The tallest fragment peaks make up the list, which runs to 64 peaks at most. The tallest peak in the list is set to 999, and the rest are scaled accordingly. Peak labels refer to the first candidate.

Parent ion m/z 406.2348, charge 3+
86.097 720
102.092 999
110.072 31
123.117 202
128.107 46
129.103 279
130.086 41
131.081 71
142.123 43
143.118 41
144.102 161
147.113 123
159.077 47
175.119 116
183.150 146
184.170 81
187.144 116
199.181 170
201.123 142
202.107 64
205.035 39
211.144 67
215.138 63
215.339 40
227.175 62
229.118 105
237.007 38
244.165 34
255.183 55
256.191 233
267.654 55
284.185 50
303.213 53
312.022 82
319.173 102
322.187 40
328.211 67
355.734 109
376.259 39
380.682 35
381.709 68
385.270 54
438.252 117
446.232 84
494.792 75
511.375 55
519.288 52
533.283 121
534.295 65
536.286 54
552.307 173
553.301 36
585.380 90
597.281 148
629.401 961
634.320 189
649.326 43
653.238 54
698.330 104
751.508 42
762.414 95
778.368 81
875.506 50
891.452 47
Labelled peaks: 175.119: y1 +R, 303.213: y2 +K, 519.288: y4 +SQ(deam), 634.320: y5 +D, 762.414: y6 +K, 381.709: y6++, 875.506: y7 +L, 438.252: y7++, 494.792: y8++ +I, 552.307: y9++ +D, 229.118: b2 +ID, 201.123: a2, 86.097: immonium L/I
First choice: IDILKDSQ(deam)KR - high, 95%
Modifications: deamidation on Q8
Elemental formula: C52H93N15O18
Error: +0.2 ppm
Bonds covered: 8 of 9
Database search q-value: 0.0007
From protein: Extrinsic protein in photosystem II (Esi_0099_0089, D8LUC2)
Residues: 119-128
Species: Ectocarpus siliculosus
Observed mass: 1215.683 Da

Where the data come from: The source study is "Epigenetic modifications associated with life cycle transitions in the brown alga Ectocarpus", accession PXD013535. This one is from Ectocarpus siliculosus. The sample: strain: Ec32; material: histones from isolated nuclei; extract: acid-extracted histones, SDS-PAGE gel band, protease digest. Digestion was done with trypsin. Instrument used: Q Exactive HF-X. Fragmentation used: HCD.